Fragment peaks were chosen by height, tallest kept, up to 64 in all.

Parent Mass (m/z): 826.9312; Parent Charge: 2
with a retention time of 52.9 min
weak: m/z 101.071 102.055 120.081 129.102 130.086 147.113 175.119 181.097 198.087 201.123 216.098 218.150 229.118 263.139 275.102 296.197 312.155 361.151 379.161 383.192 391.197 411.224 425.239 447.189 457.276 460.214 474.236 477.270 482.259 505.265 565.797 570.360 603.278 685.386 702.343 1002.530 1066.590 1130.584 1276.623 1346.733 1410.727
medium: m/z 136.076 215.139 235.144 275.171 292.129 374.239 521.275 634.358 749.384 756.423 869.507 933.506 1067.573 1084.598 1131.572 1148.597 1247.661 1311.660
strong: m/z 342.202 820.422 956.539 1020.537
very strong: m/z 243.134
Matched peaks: 243.134 = b2, 1020.537 = y10, 820.422 = y8, 342.202 = b3, 956.539 = y10-CH4SO, 215.139 = a2, 136.076 = imm. Y, 756.423 = y8-CH4SO, 933.506 = y9, 292.129 = internal-YQ, 1311.660 = y12, 749.384 = y7, 1247.661 = y12-CH4SO, 634.358 = y6, 1148.597 = y11, 1131.572 = y11-NH3, 235.144 = internal-VY-CO, 275.171 = y3, 374.239 = y4, 869.507 = y9-CH4SO, 1084.598 = y11-CH4SO, 521.275 = y5, 570.360 = y6-CH4SO, 263.139 = internal-VY, 685.386 = y7-CH4SO, 129.102 = y1-H2O, 391.197 = internal-VYQ, 457.276 = y5-CH4SO, 477.270 = a4, 101.071 = imm. Q, 147.113 = y1, 361.151 = internal-YQS-H2O, 565.797 = y11-H2O++, 1410.727 = y13, 505.265 = b4, 201.123 = y2-NH3, 229.118 = internal-EV, 379.161 = internal-YQS, 1130.584 = y11-H2O, 1002.530 = y10-H2O, 1346.733 = y13-CH4SO, 447.189 = internal-ADLM[Oxidation], 702.343 = b6-H2O, 216.098 = internal-QS, 198.087 = internal-QS-H2O, 130.086 = y1-NH3, 218.150 = y2, 102.055 = imm. E
Sequence: LEVYQSIADLM[Oxidation]VGAK, high, 99%
Theoretical neutral mass: 1651.8491 Da
Precursor mass error: -0.8 ppm
Bonds covered: 13 of 14
Organism: Homo sapiens
Measured neutral mass: 1651.848 Da

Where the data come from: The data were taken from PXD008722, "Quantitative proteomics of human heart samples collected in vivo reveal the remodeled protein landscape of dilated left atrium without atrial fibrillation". The biological material was derived from Homo sapiens. Digestion of the proteins employed trypsin. The fragmentation method was HCD, and the measurements were made on Q Exactive.